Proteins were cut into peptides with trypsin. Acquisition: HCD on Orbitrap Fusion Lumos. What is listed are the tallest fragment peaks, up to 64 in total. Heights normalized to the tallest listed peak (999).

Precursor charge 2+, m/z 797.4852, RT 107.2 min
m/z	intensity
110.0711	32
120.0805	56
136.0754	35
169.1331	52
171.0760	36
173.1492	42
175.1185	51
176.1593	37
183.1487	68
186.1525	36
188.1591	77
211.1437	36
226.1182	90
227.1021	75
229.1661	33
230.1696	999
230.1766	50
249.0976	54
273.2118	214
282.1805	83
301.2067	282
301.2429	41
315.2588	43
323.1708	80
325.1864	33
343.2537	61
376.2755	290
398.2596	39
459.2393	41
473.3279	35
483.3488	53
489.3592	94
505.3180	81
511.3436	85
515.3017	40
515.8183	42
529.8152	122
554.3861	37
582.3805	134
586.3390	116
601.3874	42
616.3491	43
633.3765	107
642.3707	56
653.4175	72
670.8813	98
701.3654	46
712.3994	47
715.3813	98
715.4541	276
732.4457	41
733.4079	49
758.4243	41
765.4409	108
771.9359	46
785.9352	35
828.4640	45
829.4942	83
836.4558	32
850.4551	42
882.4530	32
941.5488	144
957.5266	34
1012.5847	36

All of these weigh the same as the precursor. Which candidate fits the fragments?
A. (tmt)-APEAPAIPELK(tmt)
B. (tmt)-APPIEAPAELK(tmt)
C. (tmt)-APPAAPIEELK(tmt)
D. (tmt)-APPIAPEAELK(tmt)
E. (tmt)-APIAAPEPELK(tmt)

E

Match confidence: 99%
Matched peaks: cleaved tag (230.1696), a1+ (273.2118), int PIA (282.1805), b1+ (301.2067), y1+ (376.2755), b2+ (398.2596), a3+ (483.3488), y2+ (489.3592), b3+ (511.3436), a4+ (554.3861), b4+ (582.3805), b5+ (653.4175), y4+ (715.4541), y6+ (941.5488), y7+ (1012.5847)
Probable co-eluting peptide: (tmt)-APSSEK(tmt)PQGM(ox)FEPPQVSSPVQEK(tmt)/4 at m/z 797.68, with y2+ (505.3180), y3+ (633.3765), b5+ (701.3654), y4+ (732.4457), y5+ (829.4942)